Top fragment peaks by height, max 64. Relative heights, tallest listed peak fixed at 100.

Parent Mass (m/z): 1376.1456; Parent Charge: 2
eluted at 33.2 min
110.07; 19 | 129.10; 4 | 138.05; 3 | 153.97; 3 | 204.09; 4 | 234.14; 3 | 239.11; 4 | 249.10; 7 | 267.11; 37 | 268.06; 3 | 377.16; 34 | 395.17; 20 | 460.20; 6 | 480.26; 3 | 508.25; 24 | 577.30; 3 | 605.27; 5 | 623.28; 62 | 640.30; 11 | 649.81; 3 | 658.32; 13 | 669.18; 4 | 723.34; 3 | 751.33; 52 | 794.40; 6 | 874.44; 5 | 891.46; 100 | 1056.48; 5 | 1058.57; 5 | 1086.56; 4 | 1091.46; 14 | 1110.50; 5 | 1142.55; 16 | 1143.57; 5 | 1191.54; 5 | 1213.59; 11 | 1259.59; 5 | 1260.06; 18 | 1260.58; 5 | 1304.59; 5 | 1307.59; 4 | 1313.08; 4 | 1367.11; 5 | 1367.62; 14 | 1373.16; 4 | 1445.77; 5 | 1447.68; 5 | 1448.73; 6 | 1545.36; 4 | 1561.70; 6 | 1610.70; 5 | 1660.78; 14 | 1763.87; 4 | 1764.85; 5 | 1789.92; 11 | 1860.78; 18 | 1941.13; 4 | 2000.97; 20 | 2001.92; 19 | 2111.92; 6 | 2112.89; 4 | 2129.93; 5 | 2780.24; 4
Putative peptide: HEQIDQPQDVNSFAGGHPGLFQDSK
Conf.: 0.99
PTMs: none
Elemental formula: C119H175N35O41
Calculated mass: 2750.2685 Da
Bonds covered: 13 of 24
Taxon: Homo sapiens
Precursor neutral mass: 2750.277 Da
Assigned peaks: H immonium 110.07; y(1)-H2O 129.10; y(2) 234.14; a(2) 239.11; b(2)-H2O 249.10; b(2) 267.11; b(3)-H2O 377.16; b(3) 395.17; y(4)-NH3 460.20; b(4) 508.25; b(5)-H2O 605.27; b(5) 623.28; int. PGLFQD 658.32; a(6) 723.34; b(6) 751.33; y(7) 794.40; y(8)-NH3 874.44; y(8) 891.46; y(20)-NH3 2+ 1056.48; b(9) 1091.46; y(11) 1142.55; y(12) 1213.59; b(23) 2+ 1259.59; b(11) 1304.59; y(24) 2+ 1307.59; precursor-H2O 2+ 1367.11; precursor-NH3 2+ 1367.62; y(14) 1447.68; y(16) 1660.78; y(19) 2000.97

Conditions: The sample was taken from Homo sapiens. Sample details: run type: fraction series; strain: MHCC97H; material: cells; health: hepatocellular carcinoma; method: Q Exactive, data-dependent LC-MS/MS. Fragmentation technique: HCD.